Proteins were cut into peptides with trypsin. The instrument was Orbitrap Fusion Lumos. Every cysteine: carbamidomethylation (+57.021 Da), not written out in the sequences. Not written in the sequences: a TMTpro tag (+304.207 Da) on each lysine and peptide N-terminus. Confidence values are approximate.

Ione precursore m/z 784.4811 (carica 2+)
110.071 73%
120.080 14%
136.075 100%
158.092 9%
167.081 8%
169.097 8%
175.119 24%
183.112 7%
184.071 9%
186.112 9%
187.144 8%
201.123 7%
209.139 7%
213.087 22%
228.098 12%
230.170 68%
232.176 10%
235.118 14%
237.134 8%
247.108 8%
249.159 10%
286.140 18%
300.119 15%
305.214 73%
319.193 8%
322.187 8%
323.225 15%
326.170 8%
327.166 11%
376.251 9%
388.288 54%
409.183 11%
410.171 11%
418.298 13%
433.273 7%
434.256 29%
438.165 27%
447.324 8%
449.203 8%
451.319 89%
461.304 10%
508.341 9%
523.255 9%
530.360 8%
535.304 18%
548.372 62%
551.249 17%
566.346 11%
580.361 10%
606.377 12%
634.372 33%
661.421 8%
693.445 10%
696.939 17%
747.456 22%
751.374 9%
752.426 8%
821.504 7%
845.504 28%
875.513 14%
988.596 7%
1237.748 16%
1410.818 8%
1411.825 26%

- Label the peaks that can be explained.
  451.319 (y1+) | 305.214 (cleaved tag) | 634.372 (b3+) | 434.256 (b1+) | 747.456 (b4+) | 535.304 (b2+) | 875.513 (b5+) | 606.377 (a3+) | 580.361 (y2+) | 693.445 (y3+) | 821.504 (y4+) | 988.596 (b6+)

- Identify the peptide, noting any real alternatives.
  ETVLQLEK
Assignment confidence: very strong

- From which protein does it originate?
  Centromere protein H (Cenph, Q9QYM8), residues 229 to 236.

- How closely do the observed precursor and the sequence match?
  The mass error is -0.1 ppm, as the calculated m/z is 784.4812.

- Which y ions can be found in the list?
  y1, y2, y3 and y4.